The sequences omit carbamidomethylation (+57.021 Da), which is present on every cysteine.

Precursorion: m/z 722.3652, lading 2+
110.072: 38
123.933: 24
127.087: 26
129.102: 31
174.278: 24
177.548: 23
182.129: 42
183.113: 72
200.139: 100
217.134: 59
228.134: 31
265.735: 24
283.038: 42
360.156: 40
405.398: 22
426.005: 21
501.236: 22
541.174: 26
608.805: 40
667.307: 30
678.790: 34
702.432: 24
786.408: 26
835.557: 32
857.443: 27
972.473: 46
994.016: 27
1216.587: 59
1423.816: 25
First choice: QVPFDASTLHSNK, fairly high, 90%
Mods: none | Calculated mass: 1442.7154 Da | Intensity explained: 42% | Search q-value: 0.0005 | Species: Sparus aurata | Neutral mass: 1442.716 Da | Order not shown by the fragments: Q1-V2, P3-F4, S7-K13
Peak labels: 200.139 = a2 | 1216.587 = y11 | 972.473 = y9 | 608.805 = y11 2+ | 360.156 = int(PFD) | 110.072 = imm. H | 228.134 = b2 | 129.102 = y1-H2O | 857.443 = y8 | 786.408 = y7

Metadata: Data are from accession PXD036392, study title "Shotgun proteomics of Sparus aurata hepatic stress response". Sample from Sparus aurata. Sample conditions: material: liver; trial: hypoxia; time: 48 h. Peptides were produced with trypsin as the protease. The instrument was Q Exactive.